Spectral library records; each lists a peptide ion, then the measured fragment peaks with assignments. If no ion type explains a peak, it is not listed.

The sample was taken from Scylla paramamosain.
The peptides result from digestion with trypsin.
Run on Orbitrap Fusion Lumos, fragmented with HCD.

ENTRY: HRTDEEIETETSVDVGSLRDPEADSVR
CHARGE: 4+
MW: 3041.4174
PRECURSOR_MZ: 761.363
#m/z | intensity | Annotation
102.055 | 119 | immonium E
110.071 | 189 | immonium H
175.119 | 358 | y1
187.108 | 100 | internal SV
213.087 | 125 | internal DP
231.098 | 103 | internal ET
255.625 | 119 | b4++
320.146 | 101 | b5++
361.219 | 437 | y3
384.667 | 387 | b6++
441.209 | 157 | b7++
505.730 | 130 | b8++
510.242 | 200 | b4
547.249 | 101 | b9-H2O++
547.283 | 141 | y5
639.284 | 201 | b5
651.325 | 155 | y12++
700.860 | 486 | y13++
740.331 | 241 | a6
758.373 | 222 | y14++
768.327 | 999 | b6
773.378 | 770 | y7
807.907 | 99 | y15++
851.423 | 199 | y16++
853.416 | 128 | a7
881.411 | 224 | b7
901.947 | 218 | y17++
966.469 | 114 | y18++
982.459 | 127 | a8
1010.453 | 251 | b8
1016.993 | 109 | y19++
1284.618 | 103 | y12-NH3
Conf.: high, 99%

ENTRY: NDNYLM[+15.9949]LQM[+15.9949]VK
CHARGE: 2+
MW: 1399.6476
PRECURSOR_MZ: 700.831
#m/z | intensity | Annotation
129.102 | 344 | y1-H2O
136.076 | 999 | immonium Y
147.113 | 198 | y1
202.082 | 164 | a2
230.077 | 591 | b2
329.219 | 187 | y3-CH4SO
344.120 | 219 | b3
389.184 | 211 | internal M[+15.9949]LQ
393.217 | 222 | y3
570.361 | 203 | y5-CH4SO
634.359 | 164 | y5
717.396 | 329 | y6-CH4SO
830.479 | 305 | y7-CH4SO
Conf.: high, 99%

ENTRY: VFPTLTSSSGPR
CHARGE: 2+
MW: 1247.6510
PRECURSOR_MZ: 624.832
#m/z | intensity | Annotation
120.081 | 857 | immonium F
175.119 | 825 | y1
219.149 | 406 | a2
255.145 | 155 | y2-NH3
590.288 | 357 | y6
691.336 | 888 | y7
804.420 | 997 | y8
905.468 | 900 | y9
984.512 | 156 | y10-H2O
1002.520 | 999 | y10
Conf.: high, 99%

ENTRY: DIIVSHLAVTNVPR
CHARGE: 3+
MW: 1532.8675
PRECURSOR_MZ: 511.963
#m/z | intensity | Annotation
110.071 | 285 | immonium H
175.119 | 98 | y1
197.103 | 62 | internal SH-CO
201.123 | 999 | a2
223.155 | 81 | internal HL-CO
225.098 | 209 | internal SH
229.119 | 132 | b2
251.150 | 103 | internal HL
255.145 | 115 | y2-NH3
272.172 | 119 | y2
306.156 | 53 | internal VSH-H2O
324.167 | 88 | internal VSH
338.182 | 114 | internal SHL
409.220 | 43 | internal SHLA
437.250 | 81 | internal IVSH
485.284 | 71 | y4
503.793 | 61 | y9++
586.330 | 199 | y5
685.399 | 178 | y6
756.436 | 566 | y7
869.520 | 412 | y8
1006.578 | 43 | y9
1093.611 | 103 | y10
Conf.: high, 99%